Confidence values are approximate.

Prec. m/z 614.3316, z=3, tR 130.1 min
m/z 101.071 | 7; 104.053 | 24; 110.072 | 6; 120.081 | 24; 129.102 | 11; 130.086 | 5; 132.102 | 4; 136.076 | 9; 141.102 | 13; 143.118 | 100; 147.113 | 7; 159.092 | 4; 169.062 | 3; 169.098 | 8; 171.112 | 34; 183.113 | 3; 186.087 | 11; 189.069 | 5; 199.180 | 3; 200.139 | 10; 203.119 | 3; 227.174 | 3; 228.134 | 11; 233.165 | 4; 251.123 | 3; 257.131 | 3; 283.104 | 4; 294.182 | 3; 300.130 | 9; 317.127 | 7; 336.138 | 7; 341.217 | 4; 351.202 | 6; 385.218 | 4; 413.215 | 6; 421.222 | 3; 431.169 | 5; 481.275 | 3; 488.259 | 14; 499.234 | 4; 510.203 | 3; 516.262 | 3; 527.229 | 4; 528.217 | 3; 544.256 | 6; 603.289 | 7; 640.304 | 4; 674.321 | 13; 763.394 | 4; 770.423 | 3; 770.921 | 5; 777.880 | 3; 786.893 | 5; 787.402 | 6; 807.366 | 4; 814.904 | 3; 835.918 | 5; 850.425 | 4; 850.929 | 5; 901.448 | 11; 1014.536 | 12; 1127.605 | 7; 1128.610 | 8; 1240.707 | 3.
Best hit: AVMGQNLILNIADHGFK
ID confidence: 0.99
Could also be: none
PTMs: none | Error: +3.5 ppm | Intensity explained: 74% | Precursor neutral mass: 1839.973 Da | Cleavage: one end was not made by the enzyme | Order not fixed by the main ion series: A1-V2, G4-N6
Peak labels: 147.113 -> y1; 294.182 -> y2; 351.202 -> y3; 488.259 -> y4; 603.289 -> y5; 674.321 -> y6; 787.402 -> y7; 901.448 -> y8; 1014.536 -> y9; 1127.605 -> y10; 1240.707 -> y11; 770.423 -> y14(2+); 171.112 -> b2; 129.102 -> y1-18; 130.086 -> y1-17; 143.118 -> a2; 186.087 -> int(GQ); 189.069 -> int(MG); 199.180 -> int(LI-28); 200.139 -> int(NL-28); 227.174 -> int(LI); 228.134 -> int(NL); 300.130 -> int(GQN); 317.127 -> int(MGQ); 341.217 -> int(NLI); 413.215 -> int(GQNL); 431.169 -> int(MGQN); 101.071 -> immonium Q; 104.053 -> immonium M; 110.072 -> immonium H; 120.081 -> immonium F; 770.921 -> y14(2+) isotope; 1128.610 -> y10 isotope

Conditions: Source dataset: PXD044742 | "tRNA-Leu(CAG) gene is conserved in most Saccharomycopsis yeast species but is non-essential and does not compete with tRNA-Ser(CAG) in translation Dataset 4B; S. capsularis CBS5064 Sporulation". The sample under study is from Saccharomycopsis capsularis. Sample conditions: strain: CBS 5064; material: cells; treatment: sporulation conditions; medium: YM agar; time: 24 days at 25 °C. Proteolysis was carried out with trypsin. Run on Q Exactive, fragmented with HCD.